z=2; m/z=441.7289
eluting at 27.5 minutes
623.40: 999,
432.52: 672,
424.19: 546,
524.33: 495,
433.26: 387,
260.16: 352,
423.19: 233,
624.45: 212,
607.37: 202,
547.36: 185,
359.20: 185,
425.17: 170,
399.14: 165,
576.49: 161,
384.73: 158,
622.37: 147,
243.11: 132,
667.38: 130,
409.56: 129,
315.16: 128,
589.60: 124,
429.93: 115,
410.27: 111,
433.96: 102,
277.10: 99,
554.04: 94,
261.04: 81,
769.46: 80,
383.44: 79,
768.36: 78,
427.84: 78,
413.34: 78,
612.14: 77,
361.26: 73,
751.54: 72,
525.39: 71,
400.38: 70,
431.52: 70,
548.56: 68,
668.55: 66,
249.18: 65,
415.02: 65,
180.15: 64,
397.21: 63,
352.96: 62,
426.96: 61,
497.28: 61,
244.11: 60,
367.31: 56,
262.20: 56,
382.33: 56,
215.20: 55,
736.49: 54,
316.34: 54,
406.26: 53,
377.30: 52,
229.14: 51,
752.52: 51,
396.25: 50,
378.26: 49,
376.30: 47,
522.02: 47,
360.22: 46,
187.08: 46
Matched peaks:
| m/z | ion |
|---|---|
| 361.26 | y3 |
| 524.33 | y4 |
| 623.40 | y5 |
| 751.54 | y6 |
| 260.16 | b2 |
| 359.20 | b3 |
| 243.11 | b2-NH3 |
| 432.52 | prec-H2O^2+ |
| 360.22 | b3 isotope |
| 525.39 | y4 isotope |
| 624.45 | y5 isotope |
Assignment: MQVYVSR (prob. 0.98)
Modifications: none
Monoisotopic mass: 881.4429 Da
Mass error: +0.4 ppm
Explained intensity: 38%
Bonds covered: 4 of 6
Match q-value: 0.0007
Organism: Butyrivibrio fibrisolvens
Measured neutral mass: 881.443 Da

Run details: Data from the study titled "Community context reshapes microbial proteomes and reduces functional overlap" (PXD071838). Enzymatic digestion was performed using trypsin. Fragmented by CID. Fragment m/z values are accurate only to about 0.5.